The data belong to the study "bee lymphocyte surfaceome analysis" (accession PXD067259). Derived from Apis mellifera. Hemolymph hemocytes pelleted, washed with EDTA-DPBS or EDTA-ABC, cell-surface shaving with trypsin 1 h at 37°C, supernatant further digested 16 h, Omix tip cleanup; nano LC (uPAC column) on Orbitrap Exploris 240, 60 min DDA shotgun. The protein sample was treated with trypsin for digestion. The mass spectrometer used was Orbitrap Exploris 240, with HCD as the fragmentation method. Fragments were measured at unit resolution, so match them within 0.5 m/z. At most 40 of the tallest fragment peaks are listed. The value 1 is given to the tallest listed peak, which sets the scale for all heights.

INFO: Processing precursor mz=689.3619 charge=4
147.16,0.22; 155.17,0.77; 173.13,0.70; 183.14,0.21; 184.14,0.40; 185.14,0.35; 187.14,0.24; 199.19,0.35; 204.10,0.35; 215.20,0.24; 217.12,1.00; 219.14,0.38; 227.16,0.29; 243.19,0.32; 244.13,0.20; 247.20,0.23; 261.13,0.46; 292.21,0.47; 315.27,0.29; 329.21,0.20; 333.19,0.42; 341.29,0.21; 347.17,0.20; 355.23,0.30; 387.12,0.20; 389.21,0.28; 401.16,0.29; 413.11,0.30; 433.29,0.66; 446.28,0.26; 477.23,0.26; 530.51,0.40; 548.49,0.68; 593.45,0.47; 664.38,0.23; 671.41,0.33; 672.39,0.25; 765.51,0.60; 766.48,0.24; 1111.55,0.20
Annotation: 147.16 y1; 204.10 y2; 333.19 y3; 446.28 y4; 593.45 y5; 664.38 y6; 765.51 y7; 292.21 b2; 389.21 b3; 187.14 y2-NH3; 766.48 y7 13C
Hits:
* YKPEKPEISSENVLEFVTAFIEGK (0.90)
Modified residues: none
Chemical formula: C127H196N28O40
Theoretical neutral mass: 2753.4164 Da
Precursor mass error: +0.8 ppm
Bonds covered: 9 of 23
Species: Apis mellifera
Stretches of unproven order: Y1-K2, E4-V17